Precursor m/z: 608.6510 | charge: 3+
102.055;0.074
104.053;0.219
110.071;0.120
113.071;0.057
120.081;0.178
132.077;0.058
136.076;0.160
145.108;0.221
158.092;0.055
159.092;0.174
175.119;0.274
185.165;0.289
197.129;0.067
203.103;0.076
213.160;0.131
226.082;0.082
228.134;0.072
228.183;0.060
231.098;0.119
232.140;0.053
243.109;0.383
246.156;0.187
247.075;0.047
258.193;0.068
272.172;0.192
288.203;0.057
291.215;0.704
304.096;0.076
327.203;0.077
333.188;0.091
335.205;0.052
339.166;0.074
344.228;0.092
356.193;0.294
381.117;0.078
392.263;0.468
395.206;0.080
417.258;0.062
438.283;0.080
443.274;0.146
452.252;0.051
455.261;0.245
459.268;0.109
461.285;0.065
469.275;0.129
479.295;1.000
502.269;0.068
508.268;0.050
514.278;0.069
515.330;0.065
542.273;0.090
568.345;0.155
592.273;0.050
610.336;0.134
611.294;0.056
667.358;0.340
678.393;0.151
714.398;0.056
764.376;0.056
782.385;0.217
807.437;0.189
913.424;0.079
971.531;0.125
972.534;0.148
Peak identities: 291.215 = y1; 392.263 = y2; 479.295 = y3; 610.336 = y4; 667.358 = y5; 782.385 = y6; 913.424 = y7; 213.160 = b2; 327.203 = b3; 455.261 = b4; 568.345 = b5; 461.285 = y3-H2O; 764.376 = y6-H2O; 185.165 = a2; 203.103 = internal-TE-CO; 228.134 = internal-IN; 231.098 = internal-TE; 243.109 = internal-NQ; 247.075 = internal-MD; 304.096 = internal-MDG; 356.193 = internal-INQ; 469.275 = internal-INQI; 102.055 = imm. E; 104.053 = imm. M; 145.108 = cleaved tag
Ranking:
1) VINQILTEMDGMSTK[+144.1021] (very strong, 99%)
Chemical formula: C74[13C]3H134N19[15N]O26S2
Calculated monoisotopic mass: 1822.9291 Da
Precursor error: +1.2 ppm
Intensity explained: 59%
Bond coverage: 11 of 14
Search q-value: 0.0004
Species: Mus musculus

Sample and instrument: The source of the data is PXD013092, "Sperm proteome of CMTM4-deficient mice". Material from Mus musculus was analysed. Conditions of this sample: material: sperm; itraq mix: Cmtm4 knockout and wild type. The proteins underwent trypsin digestion. Analysis was carried out on Q Exactive.